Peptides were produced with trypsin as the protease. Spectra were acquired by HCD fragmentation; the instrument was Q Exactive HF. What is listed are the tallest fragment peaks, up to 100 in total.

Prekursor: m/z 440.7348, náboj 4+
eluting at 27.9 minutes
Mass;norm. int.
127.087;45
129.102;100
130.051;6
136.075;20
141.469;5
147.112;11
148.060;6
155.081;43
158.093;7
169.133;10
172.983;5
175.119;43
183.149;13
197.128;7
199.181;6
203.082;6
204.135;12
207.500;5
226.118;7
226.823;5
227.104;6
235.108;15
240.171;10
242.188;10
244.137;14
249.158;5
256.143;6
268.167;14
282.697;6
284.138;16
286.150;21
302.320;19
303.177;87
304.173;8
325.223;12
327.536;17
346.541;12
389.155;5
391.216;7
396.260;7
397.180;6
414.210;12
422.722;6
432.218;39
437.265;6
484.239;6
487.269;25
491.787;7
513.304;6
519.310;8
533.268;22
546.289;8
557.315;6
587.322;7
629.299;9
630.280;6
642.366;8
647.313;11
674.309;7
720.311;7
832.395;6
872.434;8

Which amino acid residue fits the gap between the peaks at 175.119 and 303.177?
The gap is 128.058, which matches glutamine (Q), residue mass 128.059.

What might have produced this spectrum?
* GPIKPVKDFMNTEQR	confident, 99%

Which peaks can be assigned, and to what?
303.18 y2+, 127.09 a2+, 155.08 b2+, 175.12 y1+, 432.22 y3+, 533.27 y4+, 286.15 y2-NH3+, 268.17 b3+, 414.21 y3-H2O+, 325.22 internal KPV, 647.31 y5+, 240.17 a3+, 169.13 internal PV-CO, 242.19 internal IK, 629.30 y5-H2O+, 197.13 internal PV, 491.79 b9++, 396.26 b4+, 158.09 y1-NH3+, 674.31 y11-NH3++, 587.32 internal PVKDF, 630.28 y5-NH3+, 557.32 b10++